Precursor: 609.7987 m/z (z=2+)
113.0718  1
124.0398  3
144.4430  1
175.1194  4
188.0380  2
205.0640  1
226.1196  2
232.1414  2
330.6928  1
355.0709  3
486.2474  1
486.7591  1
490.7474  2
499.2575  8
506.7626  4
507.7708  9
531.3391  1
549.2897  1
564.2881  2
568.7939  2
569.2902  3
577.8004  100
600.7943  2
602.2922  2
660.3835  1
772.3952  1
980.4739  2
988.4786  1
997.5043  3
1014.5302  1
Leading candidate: GM(+15.99)PQEERLSR (fairly confident)
Modified residues: oxidation on M2
Elemental formula: C48H83N17O18S
Calculated mass: 1217.5823 Da
Mass error: +0.5 ppm
Cleavages seen: 4 of 9
From protein: Spliceosome RNA helicase DDX39B (DDX39B, Q13838)
Position in protein: 320-329
Protein's organism: Homo sapiens
Neutral mass: 1217.583 Da
Assigned peaks:
577.8004	prec-CH4SO^2
507.7708	y(8)^2
499.2575	y(8)-NH3^2
175.1194	y(1)
997.5043	y(8)-NH3
600.7943	prec-H2O^2
205.0640	b(2)
531.3391	y(4)
772.3952	y(6)-NH3
330.6928	y(5)^2
1014.5302	y(8)
660.3835	y(5)

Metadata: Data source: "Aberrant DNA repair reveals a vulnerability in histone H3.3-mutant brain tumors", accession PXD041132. Sample species: Homo sapiens. Recorded for this sample: strain: U2OS; material: cells (histone gel bands from total extract). Proteins were subjected to digestion with trypsin. For these measurements the instrument was Q Exactive HF and fragmentation was done by HCD.